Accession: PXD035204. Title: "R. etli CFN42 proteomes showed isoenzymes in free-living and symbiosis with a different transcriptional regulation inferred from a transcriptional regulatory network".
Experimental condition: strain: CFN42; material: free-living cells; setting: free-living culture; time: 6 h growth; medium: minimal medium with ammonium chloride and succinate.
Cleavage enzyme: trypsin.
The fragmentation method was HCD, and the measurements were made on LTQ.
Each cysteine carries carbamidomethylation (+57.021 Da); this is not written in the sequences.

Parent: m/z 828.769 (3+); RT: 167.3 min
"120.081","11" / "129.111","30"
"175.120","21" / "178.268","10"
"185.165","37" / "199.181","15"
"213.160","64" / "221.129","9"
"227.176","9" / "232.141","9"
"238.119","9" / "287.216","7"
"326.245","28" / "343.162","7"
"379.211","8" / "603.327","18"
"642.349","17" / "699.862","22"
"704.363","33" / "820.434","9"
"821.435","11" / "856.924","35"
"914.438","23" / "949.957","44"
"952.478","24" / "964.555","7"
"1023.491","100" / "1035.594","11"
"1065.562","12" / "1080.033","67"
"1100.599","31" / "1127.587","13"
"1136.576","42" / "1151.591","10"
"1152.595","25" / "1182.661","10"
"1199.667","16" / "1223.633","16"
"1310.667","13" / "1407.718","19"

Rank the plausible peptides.
1) VLIIFADAQDDRPAIQDEWLR	99%

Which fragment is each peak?
mz,ion
1023.491,y17++
1080.033,y18++
213.160,b2
949.957,y16++
1136.576,y19++
185.165,a2
856.924,y14++
326.245,b3
914.438,y15++
699.862,y11++
175.120,y1
603.327,y4
642.349,y10++
199.181,internal LI-CO
1127.587,y9
120.081,Imm-F
227.176,internal LI

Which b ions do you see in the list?
b2 and b3.

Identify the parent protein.
DUF4174 domain-containing protein (NXC12_CH03004, A0AAN1BGT3), residues 32 to 52.

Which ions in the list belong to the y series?
y1, y4, y9, y10, y11, y14, y15, y16, y17, y18 and y19.

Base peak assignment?
mz=1023.491; ion=y17++; description=the last 17 residues (FADAQDDRPAIQDEWLR), charge 2+